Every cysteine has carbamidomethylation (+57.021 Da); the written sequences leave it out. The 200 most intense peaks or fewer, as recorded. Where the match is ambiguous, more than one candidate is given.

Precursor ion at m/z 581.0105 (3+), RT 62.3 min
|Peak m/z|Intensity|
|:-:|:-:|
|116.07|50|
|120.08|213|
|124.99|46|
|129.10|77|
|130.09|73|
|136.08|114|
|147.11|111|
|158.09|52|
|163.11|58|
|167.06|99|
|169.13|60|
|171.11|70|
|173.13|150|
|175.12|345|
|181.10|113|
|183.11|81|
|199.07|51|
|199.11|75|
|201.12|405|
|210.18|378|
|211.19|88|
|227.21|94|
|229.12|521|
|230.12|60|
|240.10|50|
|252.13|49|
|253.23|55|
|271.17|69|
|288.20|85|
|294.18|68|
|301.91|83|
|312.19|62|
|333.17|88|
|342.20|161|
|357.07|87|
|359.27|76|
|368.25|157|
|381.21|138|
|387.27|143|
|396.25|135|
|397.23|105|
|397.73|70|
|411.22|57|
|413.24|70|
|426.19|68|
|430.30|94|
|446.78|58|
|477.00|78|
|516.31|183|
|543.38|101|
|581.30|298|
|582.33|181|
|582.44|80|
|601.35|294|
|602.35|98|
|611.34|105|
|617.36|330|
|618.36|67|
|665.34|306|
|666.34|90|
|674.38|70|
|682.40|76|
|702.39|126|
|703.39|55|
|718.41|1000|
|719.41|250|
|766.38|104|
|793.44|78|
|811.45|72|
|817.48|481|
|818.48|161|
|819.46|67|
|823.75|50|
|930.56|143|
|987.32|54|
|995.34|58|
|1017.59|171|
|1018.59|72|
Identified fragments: y6 (718.41); b2 (229.12); y7 (817.48); a2 (201.12); y1 (175.12); y5 (617.36); y6 isotope (719.41); y4 (516.31); y9 (1017.59); b3 (342.20); y7 isotope (818.48); y8 (930.56); y3 (387.27); int. PT-H2O (181.10); b6 (611.34); y2 (288.20); b8-H2O (793.44); int. PT (199.11); y9 isotope (1018.59); b8 (811.45); b4 (413.24); int. PT-CO (171.11); y2-NH3 (271.17); int. PTL-H2O (294.18); int. PTL (312.19); int. EIAP (411.22); y1-NH3 (158.09)
ID: VEIAPTLSLVTTEVLR (almost certain, 99%)
Mods: none | Molecular formula: C78H137N19O25 | Calculated mass: 1740.0033 Da | Explained intensity: 50% | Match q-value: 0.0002 | Precursor neutral mass: 1740.010 Da

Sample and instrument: The digest was prepared with trypsin. Peptides were fragmented with HCD and the spectra were recorded on Q Exactive.